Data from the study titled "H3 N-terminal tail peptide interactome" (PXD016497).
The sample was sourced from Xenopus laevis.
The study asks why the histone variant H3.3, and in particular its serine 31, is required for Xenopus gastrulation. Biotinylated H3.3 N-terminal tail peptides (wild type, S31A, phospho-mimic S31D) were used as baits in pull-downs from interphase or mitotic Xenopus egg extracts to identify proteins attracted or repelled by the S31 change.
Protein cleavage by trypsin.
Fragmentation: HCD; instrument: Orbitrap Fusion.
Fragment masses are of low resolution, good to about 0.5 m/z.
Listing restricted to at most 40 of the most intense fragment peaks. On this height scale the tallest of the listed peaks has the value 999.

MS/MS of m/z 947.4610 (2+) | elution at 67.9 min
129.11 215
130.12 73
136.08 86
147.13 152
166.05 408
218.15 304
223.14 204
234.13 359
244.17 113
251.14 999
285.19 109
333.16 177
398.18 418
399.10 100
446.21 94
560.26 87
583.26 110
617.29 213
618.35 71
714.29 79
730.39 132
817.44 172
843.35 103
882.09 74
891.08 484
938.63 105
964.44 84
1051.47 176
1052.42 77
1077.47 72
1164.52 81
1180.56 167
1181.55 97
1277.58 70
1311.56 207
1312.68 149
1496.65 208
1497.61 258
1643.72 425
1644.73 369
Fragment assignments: {"129.11": "y1-H2O", "147.13": "y1", "218.15": "y2", "223.14": "a2", "251.14": "b2", "333.16": "y3", "398.18": "b3", "399.10": "b3 isotope", "446.21": "y4", "560.26": "y5", "583.26": "b5", "617.29": "y6", "618.35": "y6 isotope", "714.29": "b6", "730.39": "y7", "817.44": "y8", "843.35": "b7", "882.09": "y16-H2O(2+)", "891.08": "y16(2+)", "938.63": "precursor-H2O(2+)", "964.44": "y9", "1051.47": "y10", "1052.42": "y10 isotope", "1077.47": "b9", "1164.52": "b10", "1180.56": "y11", "1181.55": "y11 isotope", "1277.58": "b11", "1311.56": "y12", "1312.68": "y12 isotope", "1496.65": "y14", "1643.72": "y15", "1644.73": "y15 isotope"}
Possible sequences:
  IHFGQMESFSLGNLDAK: 0.99
Elemental formula: C84H128N22O26S
Mass error: -0.9 ppm
Share of listed intensity explained: 82%
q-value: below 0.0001
Protein match: GDP-mannose 4,6 dehydratase (gmds.S, Q6GPT8)
Residues: 227-243
Species: Xenopus laevis